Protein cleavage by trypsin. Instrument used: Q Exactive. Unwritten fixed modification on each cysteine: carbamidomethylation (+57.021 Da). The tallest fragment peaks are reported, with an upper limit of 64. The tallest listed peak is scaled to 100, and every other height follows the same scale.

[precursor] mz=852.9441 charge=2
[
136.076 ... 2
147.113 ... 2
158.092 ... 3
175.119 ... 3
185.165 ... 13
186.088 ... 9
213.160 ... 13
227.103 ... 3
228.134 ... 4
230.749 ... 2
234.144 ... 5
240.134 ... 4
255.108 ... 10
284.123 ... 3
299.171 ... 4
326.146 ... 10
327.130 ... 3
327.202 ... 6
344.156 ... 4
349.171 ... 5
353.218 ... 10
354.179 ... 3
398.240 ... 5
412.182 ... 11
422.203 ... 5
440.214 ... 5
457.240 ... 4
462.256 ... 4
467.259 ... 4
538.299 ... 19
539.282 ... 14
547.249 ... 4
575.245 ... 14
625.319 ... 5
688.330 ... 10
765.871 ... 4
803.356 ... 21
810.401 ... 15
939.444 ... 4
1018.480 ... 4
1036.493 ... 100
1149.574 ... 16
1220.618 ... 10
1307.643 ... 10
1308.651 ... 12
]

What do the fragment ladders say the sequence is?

The 2+ precursor ion, m/z 852.9441, has neutral mass 1703.874 Da.

y ladder, read from the C-terminal end, beginning with water plus a proton (19.018):
y1 147.113: +128.095 = K
y2 234.144: +87.031 = S
y3 349.171: +115.027 = D
y4 462.256: +113.085 = L/I
y5 625.319: +163.063 = Y
y7 810.401: +185.082 = possibly A + N, or G + Q (order not shown)
y8 939.444: +129.043 = E
y9 1036.493: +97.049 = P
y10 1149.574: +113.081 = L/I
y11 1220.618: +71.044 = A
y12 1307.643: +87.025 = S
Between the last y ion and the whole peptide (MH+): 397.24 = an open gap

For the b series, read from the N-terminus and start from a proton (1.007):
b2 213.160: +212.153 = possibly L/I + V (order not shown)
b3 327.202: +114.042 = N
b4 398.240: +71.038 = A

Partial sequence: {212.153}NASALPE{185.082}YLDSK. Leu and Ile weigh the same, so both are written L.

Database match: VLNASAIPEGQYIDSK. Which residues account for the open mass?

212.153 = VL (calculated 212.152)
185.082 = GQ (calculated 185.080)
The whole peptide comes to 1703.873 Da, against 1703.874 measured.

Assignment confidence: 99%
Fragment annotation: [(147.113, "y1"), (234.144, "y2"), (349.171, "y3"), (462.256, "y4"), (625.319, "y5"), (810.401, "y7"), (939.444, "y8"), (1036.493, "y9"), (1149.574, "y10"), (1220.618, "y11"), (1307.643, "y12"), (213.160, "b2"), (327.202, "b3"), (398.240, "b4"), (1018.480, "y9-18"), (467.259, "b5-18"), (538.299, "b6-18"), (539.282, "b6-17"), (185.165, "a2"), (158.092, "int. NA-28"), (186.088, "int. NA"), (227.103, "int. PE"), (228.134, "int. LN"), (284.123, "int. PEG"), (299.171, "int. LNA"), (344.156, "int. NASA"), (412.182, "int. PEGQ"), (575.245, "int. PEGQY"), (688.330, "int. PEGQYI"), (136.076, "immonium Y"), (1308.651, "y12 isotope")]